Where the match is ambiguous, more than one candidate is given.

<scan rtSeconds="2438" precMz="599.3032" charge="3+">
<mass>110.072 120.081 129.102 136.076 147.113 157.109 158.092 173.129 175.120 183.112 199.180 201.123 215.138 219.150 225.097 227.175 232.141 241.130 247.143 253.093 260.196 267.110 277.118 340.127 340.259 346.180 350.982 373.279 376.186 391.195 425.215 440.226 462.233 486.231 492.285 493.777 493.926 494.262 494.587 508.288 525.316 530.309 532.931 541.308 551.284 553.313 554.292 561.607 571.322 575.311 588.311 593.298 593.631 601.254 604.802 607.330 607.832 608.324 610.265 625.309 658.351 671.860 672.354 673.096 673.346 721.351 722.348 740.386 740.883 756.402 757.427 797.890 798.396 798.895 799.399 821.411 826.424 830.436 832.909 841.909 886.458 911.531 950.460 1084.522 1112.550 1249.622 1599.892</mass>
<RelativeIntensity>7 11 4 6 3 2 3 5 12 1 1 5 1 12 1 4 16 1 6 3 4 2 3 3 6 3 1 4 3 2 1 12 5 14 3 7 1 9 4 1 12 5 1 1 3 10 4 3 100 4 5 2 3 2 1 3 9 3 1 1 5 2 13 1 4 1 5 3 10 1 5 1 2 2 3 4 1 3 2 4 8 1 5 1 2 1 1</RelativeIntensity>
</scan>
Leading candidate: LSDHEIDRLELQN[Deamidated]GR
Match confidence: 0.85
Also possible: LSDHEIDRLELQ[Deamidated]NGR [0.15]
Chemical formula: C74H122N24O28
Error: +1.0 ppm
Matched intensity: 27%
Bonds covered: 11 of 14
Organism: Homo sapiens
Precursor neutral mass: 1794.888 Da
Fragment matches for the leading candidate: immonium H at 110.072 | y1-H2O at 157.109 | y1-NH3 at 158.092 | a2 at 173.129 | y1 at 175.120 | b2-H2O at 183.112 | b2 at 201.123 | y2 at 232.141 | internal-SDH at 340.127 | y8^2 at 493.777 | y9^2 at 551.284 | y14^3 at 561.607 | y5 at 588.311 | parent-H2O^3 at 593.298 | parent-NH3^3 at 593.631 | b10^2 at 604.802 | y10^2 at 607.832 | y11^2 at 672.354 | y12^2 at 740.883 | y13^2 at 798.396 | y13^2 isotope at 798.895 | y13^2 2nd isotope at 799.399 | y7 at 830.436 | y14-H2O^2 at 832.909 | y14^2 at 841.909

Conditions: Sample origin: Homo sapiens. Fragmentation | HCD.